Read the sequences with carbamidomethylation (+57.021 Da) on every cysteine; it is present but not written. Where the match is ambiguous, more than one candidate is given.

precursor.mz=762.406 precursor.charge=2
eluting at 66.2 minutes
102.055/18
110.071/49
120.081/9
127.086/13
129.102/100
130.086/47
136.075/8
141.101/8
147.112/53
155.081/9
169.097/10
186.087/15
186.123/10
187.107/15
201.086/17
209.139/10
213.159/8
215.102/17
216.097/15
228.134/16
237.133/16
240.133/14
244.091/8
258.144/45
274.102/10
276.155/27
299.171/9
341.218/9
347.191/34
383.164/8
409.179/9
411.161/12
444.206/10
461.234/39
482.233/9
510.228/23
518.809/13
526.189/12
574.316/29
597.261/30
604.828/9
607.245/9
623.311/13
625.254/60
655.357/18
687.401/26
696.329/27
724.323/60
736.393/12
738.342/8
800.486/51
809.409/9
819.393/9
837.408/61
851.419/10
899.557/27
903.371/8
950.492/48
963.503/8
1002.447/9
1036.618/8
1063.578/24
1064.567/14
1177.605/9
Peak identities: E immonium at 102.055, H immonium at 110.071, y1-H2O at 129.102, y1-NH3 at 130.086, y1 at 147.112, internal NA at 186.087, a2 at 187.107, internal AE at 201.086, internal HV-CO at 209.139, internal VI at 213.159, b2 at 215.102, internal IN at 228.134, internal HV at 237.133, y2-H2O at 258.144, internal DTG at 274.102, y2 at 276.155, internal INA at 299.171, internal IIN at 341.218, y3 at 347.191, internal GDHV at 409.179, internal TGDH at 411.161, y4-NH3 at 444.206, y4 at 461.234, y9++ at 518.809, y5 at 574.316, a6 at 597.261, y11++ at 604.828, b6-H2O at 607.245, b6 at 625.254, y12++ at 655.357, y6 at 687.401, a7 at 696.329, b7 at 724.323, y7 at 800.486, a8 at 809.409, b8-H2O at 819.393, b8 at 837.408, y8 at 899.557, b9 at 950.492, y9 at 1036.618, b10 at 1063.578
Proposed peptide: VDTGDHVIIINAEK
Estimated confidence: 99%
Chemical formula: C66H110N18O23
Bonds covered: 11 of 13
Taxon: Bacillus subtilis
Specificity: one end was not made by the enzyme

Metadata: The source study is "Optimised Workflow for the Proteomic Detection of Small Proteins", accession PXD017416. The specimen is from Bacillus subtilis subsp. subtilis str. 168. Conditions of this sample: strain: 168 trp+; material: cells (intracellular proteins); extract: Lys-C digest; method: Q Exactive, HCD. MS/MS fragmentation: HCD.